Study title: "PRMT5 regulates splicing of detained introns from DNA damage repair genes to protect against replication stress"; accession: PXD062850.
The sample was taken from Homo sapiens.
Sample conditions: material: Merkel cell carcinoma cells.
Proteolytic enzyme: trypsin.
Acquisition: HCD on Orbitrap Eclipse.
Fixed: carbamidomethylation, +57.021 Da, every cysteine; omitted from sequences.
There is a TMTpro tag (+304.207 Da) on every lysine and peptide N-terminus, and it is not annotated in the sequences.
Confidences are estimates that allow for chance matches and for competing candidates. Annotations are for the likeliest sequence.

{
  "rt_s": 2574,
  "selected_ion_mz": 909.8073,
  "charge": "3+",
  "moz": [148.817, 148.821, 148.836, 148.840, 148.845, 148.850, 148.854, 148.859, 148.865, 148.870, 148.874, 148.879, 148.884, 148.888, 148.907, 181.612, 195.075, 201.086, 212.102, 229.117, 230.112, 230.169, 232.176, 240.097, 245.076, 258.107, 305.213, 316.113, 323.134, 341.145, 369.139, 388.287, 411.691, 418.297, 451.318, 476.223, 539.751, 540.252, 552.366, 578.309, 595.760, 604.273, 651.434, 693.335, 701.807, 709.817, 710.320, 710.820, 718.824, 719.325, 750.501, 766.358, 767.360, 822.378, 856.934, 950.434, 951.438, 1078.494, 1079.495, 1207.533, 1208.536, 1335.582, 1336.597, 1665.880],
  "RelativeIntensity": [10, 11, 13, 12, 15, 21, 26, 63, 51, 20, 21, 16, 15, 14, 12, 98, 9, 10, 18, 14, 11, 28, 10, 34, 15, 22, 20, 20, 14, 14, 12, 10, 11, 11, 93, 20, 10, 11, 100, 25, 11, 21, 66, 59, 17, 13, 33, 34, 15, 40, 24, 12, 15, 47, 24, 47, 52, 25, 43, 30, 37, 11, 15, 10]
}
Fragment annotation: 305.213 cleaved tag; 316.113 int. AED; 451.318 y1; 552.366 y2; 578.309 b3; 651.434 y3; 693.335 b4; 750.501 y4; 822.378 b5; 950.434 b6; 951.438 b6 isotope; 1078.494 b7; 1207.533 b8; 1208.536 b8 isotope; 1335.582 b9
Match: SGEDEQQEQTIAEDLVVTK (high, 99%)
PTMs: only the fixed ones
Precursor error: -3.9 ppm
Backbone bonds with an ion: 11 of 18
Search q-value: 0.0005
Taxon: Homo sapiens